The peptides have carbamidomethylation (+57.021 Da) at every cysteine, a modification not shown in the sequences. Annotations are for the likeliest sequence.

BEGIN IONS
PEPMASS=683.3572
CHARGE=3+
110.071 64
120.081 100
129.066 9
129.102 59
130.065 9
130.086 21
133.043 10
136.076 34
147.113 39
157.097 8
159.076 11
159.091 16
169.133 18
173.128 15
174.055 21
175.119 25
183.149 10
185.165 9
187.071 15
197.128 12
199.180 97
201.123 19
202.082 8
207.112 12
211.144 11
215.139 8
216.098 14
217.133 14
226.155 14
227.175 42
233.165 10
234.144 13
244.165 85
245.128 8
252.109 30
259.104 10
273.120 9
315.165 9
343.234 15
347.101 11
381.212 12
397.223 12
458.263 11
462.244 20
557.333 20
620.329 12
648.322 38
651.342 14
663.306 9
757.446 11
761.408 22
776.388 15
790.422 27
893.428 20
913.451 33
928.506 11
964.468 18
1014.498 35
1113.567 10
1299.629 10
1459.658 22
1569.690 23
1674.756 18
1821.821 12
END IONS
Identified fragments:
ion	m/z
y1 +K	147.11
y2 +P	244.17
y3 +V	343.23
y4 +D	458.26
y5 +V	557.33
y7 +SI	757.45
y9 +GN	928.51
b3 +GGH	252.11
b5 +PL	462.24
b6 +W	648.32
b7 +I	761.41
b7^2	381.21
y1-H2O	129.10
y1-NH3	130.09
y2-H2O	226.16
a6	620.33
GNS internal	259.10
TGN internal	273.12
NSI internal	315.17
PLW internal	397.22
Imm-H	110.07
Imm-W	159.09
Candidate: GGHPLWITGNSGNSIVDVPK 99%
PTMs: none
Calculated mass: 2047.0487 Da
Share of listed intensity explained: 39%
Backbone bonds with an ion: 11 of 19
Order not fixed by the main ion series: G1-H3, P4-L5, T8-S11, G12-N13, S14-I15

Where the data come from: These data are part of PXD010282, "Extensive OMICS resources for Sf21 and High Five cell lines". Organisms in this study: Spodoptera frugiperda and Trichoplusia ni. Recorded for this sample: strain: Sf21; material: cells; extract: tryptic peptides, high pH reversed-phase prefractionated; method: MaxQuant Andromeda peak list, HCD FTMS. The digesting enzyme was trypsin. Processing: isotope clusters collapsed and converted to charge 1; other peaks left as measured.